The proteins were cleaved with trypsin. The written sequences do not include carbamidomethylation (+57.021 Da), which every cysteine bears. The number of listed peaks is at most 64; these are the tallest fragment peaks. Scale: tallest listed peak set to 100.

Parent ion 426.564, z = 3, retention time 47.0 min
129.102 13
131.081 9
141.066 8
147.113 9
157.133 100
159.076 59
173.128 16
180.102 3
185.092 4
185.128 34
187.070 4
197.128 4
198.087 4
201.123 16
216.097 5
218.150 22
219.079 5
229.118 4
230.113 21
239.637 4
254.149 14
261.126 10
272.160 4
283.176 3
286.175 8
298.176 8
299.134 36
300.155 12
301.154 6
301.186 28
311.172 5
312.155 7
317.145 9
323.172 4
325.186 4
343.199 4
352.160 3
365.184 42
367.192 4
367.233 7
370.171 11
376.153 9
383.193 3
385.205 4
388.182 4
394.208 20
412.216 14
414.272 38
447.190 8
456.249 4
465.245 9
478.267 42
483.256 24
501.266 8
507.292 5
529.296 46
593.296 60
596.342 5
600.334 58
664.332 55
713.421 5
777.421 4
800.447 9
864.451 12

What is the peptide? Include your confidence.
- AITGASLADIM[Oxidation]AK: very high

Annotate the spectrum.
  157.13 a2
  593.30 y5
  159.08 internal TG
  600.33 y6-CH4SO
  664.33 y6
  529.30 y5-CH4SO
  478.27 y4
  365.18 y3
  414.27 y4-CH4SO
  185.13 b2
  301.19 y3-CH4SO
  483.26 b6-H2O
  218.15 y2
  230.11 internal TGA
  201.12 y2-NH3
  254.15 internal ITG-H2O
  129.10 y1-H2O
  864.45 y8
  300.16 internal LAD
  261.13 internal IM[Oxidation]
  147.11 y1
  800.45 y8-CH4SO
  376.15 internal DIM[Oxidation]
  317.15 internal TGAS
  131.08 internal TG-CO
  501.27 b6
  447.19 internal ADIM[Oxidation]
  141.07 internal TG-H2O
  286.18 b3
  219.08 internal M[Oxidation]A
  216.10 internal GAS
  596.34 b7-H2O
  713.42 y7-CH4SO
  777.42 y7
  187.07 internal AD
  343.20 b4
  239.64 y4^2
  272.16 internal ITG
  229.12 internal DI
  325.19 b4-H2O
  198.09 internal GAS-H2O

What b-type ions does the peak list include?
b2, b3, b4 and b6.

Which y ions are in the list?
y1, y2, y3, y4, y5, y6, y7 and y8.